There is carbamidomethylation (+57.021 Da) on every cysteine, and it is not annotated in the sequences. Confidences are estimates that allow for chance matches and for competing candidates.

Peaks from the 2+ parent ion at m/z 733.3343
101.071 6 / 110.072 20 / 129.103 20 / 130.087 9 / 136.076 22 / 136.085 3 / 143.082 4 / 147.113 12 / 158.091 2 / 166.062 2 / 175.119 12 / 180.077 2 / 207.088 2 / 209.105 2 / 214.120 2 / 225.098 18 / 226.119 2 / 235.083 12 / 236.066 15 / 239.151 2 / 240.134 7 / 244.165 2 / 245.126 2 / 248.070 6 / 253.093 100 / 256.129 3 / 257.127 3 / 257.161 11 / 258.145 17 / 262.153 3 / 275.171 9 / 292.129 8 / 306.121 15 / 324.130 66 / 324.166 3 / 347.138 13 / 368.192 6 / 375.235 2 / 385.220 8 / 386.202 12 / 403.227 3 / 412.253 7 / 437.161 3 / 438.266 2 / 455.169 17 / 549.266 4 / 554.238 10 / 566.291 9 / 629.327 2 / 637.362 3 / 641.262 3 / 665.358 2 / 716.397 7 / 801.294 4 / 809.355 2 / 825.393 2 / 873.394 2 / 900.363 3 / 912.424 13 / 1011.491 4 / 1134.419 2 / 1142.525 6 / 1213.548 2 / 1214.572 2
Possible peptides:
1) DHAMVSCVYQQK (99%)
Chemical formula: C61H96N18O20S2
Error: +3.5 ppm
Intensity explained: 80%
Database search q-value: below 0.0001
Protein: rRNA 2'-O-methyltransferase fibrillarin (nop-1, Q9HE26)
Residues: 307-318
Measured neutral mass: 1464.654 Da
Order taken from the database: D1-H2
Fragment assignments: Imm-Q (101.071) | Imm-H (110.072) | y1-H2O+ (129.103) | y1-NH3+ (130.087) | Imm-Y (136.076) | y1+ (147.113) | a2+ (225.098) | b2-H2O+ (235.083) | int SC (248.070) | b2+ (253.093) | y2-H2O+ (257.161) | y2-NH3+ (258.145) | y2+ (275.171) | int YQ (292.129) | b3-H2O+ (306.121) | b3+ (324.130) | int VSC (347.138) | y3-H2O+ (385.220) | y3-NH3+ (386.202) | y3+ (403.227) | b4-H2O+ (437.161) | b4+ (455.169) | y4-NH3+ (549.266) | b5+ (554.238) | y4+ (566.291) | b6+ (641.262) | y5+ (665.358) | b7+ (801.294) | y6+ (825.393) | b8+ (900.363) | y7+ (912.424) | y8+ (1011.491) | y9+ (1142.525) | y10+ (1213.548)

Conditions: Sample origin: Neurospora crassa. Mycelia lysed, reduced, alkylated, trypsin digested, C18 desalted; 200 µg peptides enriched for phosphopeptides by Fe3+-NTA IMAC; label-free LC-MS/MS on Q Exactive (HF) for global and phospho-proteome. Experimental condition: strain: FGSC 2489; genotype: wild type; medium: Vogel's salts, pre-grown on 2% sucrose; treatment: D-galacturonic acid + L-rhamnose; dose: 1 mM each; time: 2 minute. Digested with trypsin.